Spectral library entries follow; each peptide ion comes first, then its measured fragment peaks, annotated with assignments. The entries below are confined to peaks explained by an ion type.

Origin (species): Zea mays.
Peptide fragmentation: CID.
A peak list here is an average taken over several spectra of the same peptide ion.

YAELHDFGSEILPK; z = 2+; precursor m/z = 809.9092
244.160 ... 100 "y2" / 357.244 ... 39 "y3" / 364.145 ... 53 "b3" / 477.224 ... 25 "b4"
571.787 ... 58 "y10 2+" / 586.289 ... 31 "a5" / 614.283 ... 82 "b5" / 628.329 ... 56 "y11 2+"
692.847 ... 49 "y12 2+" / 693.349 ... 50 "y12 2+ isotope" / 728.367 ... 31 "y13 2+" / 729.310 ... 58 "b6"
743.419 ... 37 "y7" / 800.891 ... 43 "precursor-H2O 2+" / 876.379 ... 32 "b7" / 890.487 ... 46 "y8"
1005.515 ... 70 "y9" / 1142.563 ... 54 "y10" / 1143.570 ... 61 "y10 isotope" / 1149.469 ... 49 "b10"
1262.554 ... 57 "b11" / 1375.638 ... 69 "b12"
Posterior probability: 0.99

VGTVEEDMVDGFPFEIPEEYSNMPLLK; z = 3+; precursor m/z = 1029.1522
260.193 ... 10 "y2" / 342.177 ... 8 "internal MPL" / 356.141 ... 18 "internal PEE" / 374.166 ... 100 "internal PFE"
403.160 ... 10 "internal MVDG" / 468.240 ... 8 "b5-H2O" / 470.329 ... 43 "y4" / 519.201 ... 10 "internal PEEY"
601.371 ... 7 "y5" / 615.302 ... 10 "b6" / 652.316 ... 7 "y11-NH3 2+" / 660.824 ... 73 "y11 2+"
715.409 ... 8 "y6" / 717.367 ... 11 "y12 2+" / 720.274 ... 11 "internal PEEYSN" / 730.320 ... 15 "b7"
802.443 ... 15 "y7" / 861.358 ... 12 "b8" / 965.492 ... 11 "y8" / 1132.456 ... 7 "b11"
1223.583 ... 7 "y10" / 1279.533 ... 19 "b12" / 1320.640 ... 44 "y11"
Posterior probability: 0.99

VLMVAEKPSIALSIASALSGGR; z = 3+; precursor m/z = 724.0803
213.159 ... 5 "b2" / 272.133 ... 5 "y3-NH3" / 289.155 ... 8 "y3" / 344.197 ... 7 "b3"
376.193 ... 7 "y4" / 489.270 ... 43 "y5" / 514.294 ... 7 "b5" / 560.310 ... 22 "y6"
570.317 ... 10 "b11 2+" / 570.828 ... 10 "b11 2+ isotope" / 626.857 ... 17 "b12 2+" / 627.367 ... 6 "b12 2+ isotope"
629.328 ... 7 "y7-H2O" / 643.342 ... 13 "b6" / 647.337 ... 70 "y7" / 661.373 ... 33 "b13-H2O 2+"
670.376 ... 21 "b13 2+" / 700.370 ... 7 "y8-H2O" / 717.913 ... 17 "b14-H2O 2+" / 718.376 ... 100 "y8"
805.958 ... 7 "b16 2+" / 831.453 ... 22 "y9" / 864.478 ... 7 "y18 2+" / 864.966 ... 6 "y18 2+ isotope"
905.009 ... 6 "y19-H2O 2+" / 918.492 ... 30 "y10" / 979.536 ... 9 "y20 2+" / 980.026 ... 12 "y20 2+ isotope"
1031.566 ... 5 "y11" / 1068.614 ... 6 "b10" / 1139.633 ... 8 "b11" / 1322.748 ... 7 "b13-NH3"
Posterior probability: 0.99

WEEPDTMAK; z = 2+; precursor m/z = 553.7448
288.130 ... 11 "a2" / 314.128 ... 9 "internal PDT" / 316.124 ... 15 "b2" / 349.184 ... 11 "y3"
445.166 ... 9 "b3" / 450.232 ... 17 "y4" / 516.204 ... 10 "internal PDTMA" / 545.223 ... 28 "precursor-NH3 2+"
565.257 ... 14 "y5" / 662.307 ... 100 "y6" / 773.338 ... 32 "y7-H2O" / 791.348 ... 68 "y7"
902.381 ... 20 "y8-H2O" / 920.389 ... 57 "y8"
Posterior probability: 0.99

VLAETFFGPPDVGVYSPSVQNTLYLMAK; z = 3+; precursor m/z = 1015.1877
462.269 ... 12 "y4" / 514.281 ... 14 "b5" / 625.328 ... 18 "y5" / 643.335 ... 12 "b6-H2O"
661.346 ... 38 "b6" / 682.855 ... 100 "y12 2+" / 726.370 ... 52 "y13 2+" / 780.415 ... 11 "a7"
790.403 ... 15 "b7-H2O" / 807.902 ... 27 "y14 2+" / 808.408 ... 70 "b7" / 839.460 ... 16 "y7"
847.426 ... 11 "b8-H2O" / 865.435 ... 39 "b8" / 885.947 ... 12 "y16 2+" / 953.500 ... 21 "y8"
1081.551 ... 31 "y9" / 1090.043 ... 19 "y20 2+" / 1118.556 ... 19 "y21 2+" / 1330.651 ... 12 "b13"
1364.712 ... 28 "y12"
Posterior probability: 0.99

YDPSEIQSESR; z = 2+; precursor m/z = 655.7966
262.145 ... 8 "y2" / 374.166 ... 5 "y3-NH3" / 376.142 ... 11 "b3" / 391.183 ... 6 "y3"
427.216 ... 8 "internal PSEI" / 478.218 ... 24 "y4" / 479.215 ... 7 "y4 isotope" / 508.231 ... 16 "y9-NH3 2+"
516.744 ... 100 "y9 2+" / 574.205 ... 9 "b5-H2O" / 574.256 ... 7 "y10 2+" / 592.214 ... 6 "b5"
606.273 ... 19 "y5" / 647.282 ... 12 "precursor-NH3 2+" / 705.296 ... 8 "b6" / 719.361 ... 40 "y6"
848.402 ... 24 "y7" / 849.393 ... 8 "y7 isotope" / 917.422 ... 9 "y8-H2O" / 935.429 ... 41 "y8"
936.420 ... 25 "y8 isotope" / 1032.480 ... 51 "y9"
Posterior probability: 0.99